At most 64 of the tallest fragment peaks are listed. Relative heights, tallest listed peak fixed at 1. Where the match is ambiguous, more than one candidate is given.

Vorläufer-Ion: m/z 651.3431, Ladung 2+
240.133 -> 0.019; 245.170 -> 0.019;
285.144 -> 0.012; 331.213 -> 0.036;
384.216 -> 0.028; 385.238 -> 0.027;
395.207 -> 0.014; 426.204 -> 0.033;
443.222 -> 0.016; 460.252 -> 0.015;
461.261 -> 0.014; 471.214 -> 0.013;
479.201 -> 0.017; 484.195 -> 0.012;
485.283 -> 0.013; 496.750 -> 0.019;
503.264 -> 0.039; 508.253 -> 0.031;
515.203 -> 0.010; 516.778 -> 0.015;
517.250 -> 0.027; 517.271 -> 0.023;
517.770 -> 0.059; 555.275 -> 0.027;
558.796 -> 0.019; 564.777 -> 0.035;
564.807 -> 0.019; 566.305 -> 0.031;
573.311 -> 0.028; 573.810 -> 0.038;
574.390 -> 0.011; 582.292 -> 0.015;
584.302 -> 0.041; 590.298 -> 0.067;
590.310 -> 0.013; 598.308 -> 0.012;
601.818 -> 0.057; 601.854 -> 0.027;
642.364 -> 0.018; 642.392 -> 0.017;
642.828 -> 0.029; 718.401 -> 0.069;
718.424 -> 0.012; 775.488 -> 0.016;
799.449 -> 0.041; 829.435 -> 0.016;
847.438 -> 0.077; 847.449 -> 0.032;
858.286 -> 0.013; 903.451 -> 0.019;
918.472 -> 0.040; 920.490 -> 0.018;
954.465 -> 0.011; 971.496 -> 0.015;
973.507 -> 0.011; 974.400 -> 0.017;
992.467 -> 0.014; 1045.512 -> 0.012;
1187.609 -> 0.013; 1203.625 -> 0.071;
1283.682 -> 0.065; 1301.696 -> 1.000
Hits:
1. VGLNAEKSGDVGR - 99%
Mods: none
Monoisotopic mass: 1300.6735 Da
Mass error: -1.4 ppm
Bonds covered: 8 of 12
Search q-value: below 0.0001
Ions assigned: 331.213 [y3 +VGR] | 503.264 [y5 +GD] | 590.298 [y6 +S] | 718.401 [y7 +K] | 847.438 [y8 +E] | 918.472 [y9 +A] | 573.311 [y11^2 +LN] | 601.818 [y12^2 +G] | 799.449 [b8] | 971.496 [b10 +GD] | 829.435 [y8-H2O] | 508.253 [y10-NH3^2] | 566.305 [b6-H2O] | 954.465 [b10-NH3] | 1301.696 [p] | 573.810 [y11^2+i]

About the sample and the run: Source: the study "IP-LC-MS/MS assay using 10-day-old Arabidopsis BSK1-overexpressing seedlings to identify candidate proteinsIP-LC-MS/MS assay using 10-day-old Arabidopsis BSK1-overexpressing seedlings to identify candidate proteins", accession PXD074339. The sample analysed here came from Arabidopsis thaliana. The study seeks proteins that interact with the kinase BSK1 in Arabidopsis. Recorded for this sample: material: seedlings; time: 10 days; extract: anti-GFP immunoprecipitation. The sample was digested using trypsin. Precursors were fragmented using CID; instrument: timsTOF Pro.